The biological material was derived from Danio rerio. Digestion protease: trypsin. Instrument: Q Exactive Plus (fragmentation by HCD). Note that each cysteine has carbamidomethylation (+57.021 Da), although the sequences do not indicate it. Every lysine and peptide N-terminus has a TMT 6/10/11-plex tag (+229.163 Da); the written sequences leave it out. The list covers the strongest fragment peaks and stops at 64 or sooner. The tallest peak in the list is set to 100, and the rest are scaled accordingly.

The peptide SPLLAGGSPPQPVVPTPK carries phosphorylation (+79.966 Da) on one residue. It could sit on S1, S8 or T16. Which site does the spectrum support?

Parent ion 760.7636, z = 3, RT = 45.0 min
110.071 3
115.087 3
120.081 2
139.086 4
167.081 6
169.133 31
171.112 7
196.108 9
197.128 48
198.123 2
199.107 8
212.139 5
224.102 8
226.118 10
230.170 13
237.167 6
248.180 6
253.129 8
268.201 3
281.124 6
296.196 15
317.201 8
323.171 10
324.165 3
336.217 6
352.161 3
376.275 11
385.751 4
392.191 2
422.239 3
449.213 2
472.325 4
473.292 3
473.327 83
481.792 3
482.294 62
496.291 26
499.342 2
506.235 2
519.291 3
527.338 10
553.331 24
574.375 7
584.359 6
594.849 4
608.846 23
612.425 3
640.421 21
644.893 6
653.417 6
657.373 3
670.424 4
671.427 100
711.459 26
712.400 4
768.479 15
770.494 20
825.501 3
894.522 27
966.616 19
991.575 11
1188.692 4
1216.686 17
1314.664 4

It is S8, and not S1, that fits b(4) at 640.421, b(5) at 711.459 and b(6) at 768.479. Judged by y(4) at 671.427, y(5) at 770.494 and y(7) at 966.616, the fit is to S8 and not to T16. The location is S8: SPLLAGGS[Phospho]PPQPVVPTPK.

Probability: 0.99
Interpreted peaks: [(169.133, "PV-CO internal"), (171.112, "PT-CO internal"), (197.128, "PV internal"), (198.123, "PQ-CO internal"), (199.107, "PT internal"), (226.118, "PQ internal"), (230.170, "tag ion"), (237.167, "y(2) 2+"), (296.196, "PVV internal"), (317.201, "b(1)"), (323.171, "PPQ internal"), (336.217, "y(4) 2+"), (376.275, "y(1)"), (385.751, "y(5) 2+"), (422.239, "PQPV internal"), (473.327, "y(2)"), (499.342, "a(3)"), (519.291, "PPQPV internal"), (527.338, "b(3)"), (574.375, "y(3)"), (612.425, "a(4)"), (640.421, "b(4)"), (644.893, "y(10) 2+"), (653.417, "y(4)-H2O"), (671.427, "y(4)"), (711.459, "b(5)"), (768.479, "b(6)"), (770.494, "y(5)"), (825.501, "b(7)"), (894.522, "b(8)-H3PO4"), (966.616, "y(7)"), (991.575, "b(9)-H3PO4"), (1216.686, "b(11)-H3PO4"), (1314.664, "b(11)")]